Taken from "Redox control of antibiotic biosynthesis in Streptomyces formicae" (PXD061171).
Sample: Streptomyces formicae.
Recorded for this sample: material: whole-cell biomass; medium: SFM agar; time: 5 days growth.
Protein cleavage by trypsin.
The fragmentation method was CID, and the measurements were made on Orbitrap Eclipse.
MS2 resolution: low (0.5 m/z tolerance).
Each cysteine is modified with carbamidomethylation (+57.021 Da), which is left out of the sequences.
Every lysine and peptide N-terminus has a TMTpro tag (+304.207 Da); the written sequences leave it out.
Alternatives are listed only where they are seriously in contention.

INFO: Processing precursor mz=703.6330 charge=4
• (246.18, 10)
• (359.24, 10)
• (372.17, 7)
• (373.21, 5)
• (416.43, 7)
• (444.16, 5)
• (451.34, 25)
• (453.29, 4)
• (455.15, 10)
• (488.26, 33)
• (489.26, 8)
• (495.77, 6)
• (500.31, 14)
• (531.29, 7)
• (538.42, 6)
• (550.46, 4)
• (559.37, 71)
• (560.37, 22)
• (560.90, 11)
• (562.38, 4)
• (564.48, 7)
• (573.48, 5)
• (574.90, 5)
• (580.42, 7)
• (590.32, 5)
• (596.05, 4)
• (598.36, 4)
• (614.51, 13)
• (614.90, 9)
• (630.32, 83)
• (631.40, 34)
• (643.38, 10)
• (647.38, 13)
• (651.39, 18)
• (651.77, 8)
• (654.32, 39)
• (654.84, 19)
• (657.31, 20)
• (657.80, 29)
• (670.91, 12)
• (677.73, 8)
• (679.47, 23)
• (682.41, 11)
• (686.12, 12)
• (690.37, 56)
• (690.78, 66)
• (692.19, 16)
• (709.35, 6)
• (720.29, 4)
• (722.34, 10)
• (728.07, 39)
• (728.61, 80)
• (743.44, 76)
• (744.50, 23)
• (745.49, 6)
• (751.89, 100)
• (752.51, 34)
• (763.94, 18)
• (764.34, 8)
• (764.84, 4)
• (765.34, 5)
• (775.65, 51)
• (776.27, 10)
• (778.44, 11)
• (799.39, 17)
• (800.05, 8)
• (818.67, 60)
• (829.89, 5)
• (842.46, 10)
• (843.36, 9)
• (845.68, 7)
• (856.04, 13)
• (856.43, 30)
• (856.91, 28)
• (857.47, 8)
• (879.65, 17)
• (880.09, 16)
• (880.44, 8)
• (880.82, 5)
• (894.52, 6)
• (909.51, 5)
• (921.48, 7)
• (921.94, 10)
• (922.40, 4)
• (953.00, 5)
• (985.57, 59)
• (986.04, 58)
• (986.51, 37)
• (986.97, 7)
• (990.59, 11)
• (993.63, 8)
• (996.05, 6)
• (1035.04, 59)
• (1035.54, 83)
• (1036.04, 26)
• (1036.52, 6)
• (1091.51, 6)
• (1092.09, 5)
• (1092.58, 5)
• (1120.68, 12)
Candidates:
1. WAFLSPLAAHGAADEQVIAAELAR (very strong, 99%)
Molecular formula: C122[13C]7H200N32[15N]2O36 | Theoretical neutral mass: 2810.5040 Da | Protein match: Aminopeptidase N (KY5_2765, A0A291Q8I6) | Position in protein: 694-717 | Measured neutral mass: 2810.503 Da | Stretches of unproven order: W1-A2, L4-S5, P6-A9, H10-G11, A23-R24
Peak labels:
y2: 246.18
y3: 359.24
y4: 488.26
y4+i: 489.26
y5: 559.37
y5+i: 560.37
b2: 562.38
y6: 630.32
y6+i: 631.40
y12²⁺: 643.38
b3: 709.35
b11²⁺: 728.61
y7: 743.44
y7+i: 744.50
b12²⁺: 763.94
y15²⁺: 775.65
b13²⁺: 799.39
y8: 842.46
b14²⁺: 856.91
b5: 909.51
b15²⁺: 921.94
b16²⁺: 985.57
b17²⁺: 1035.54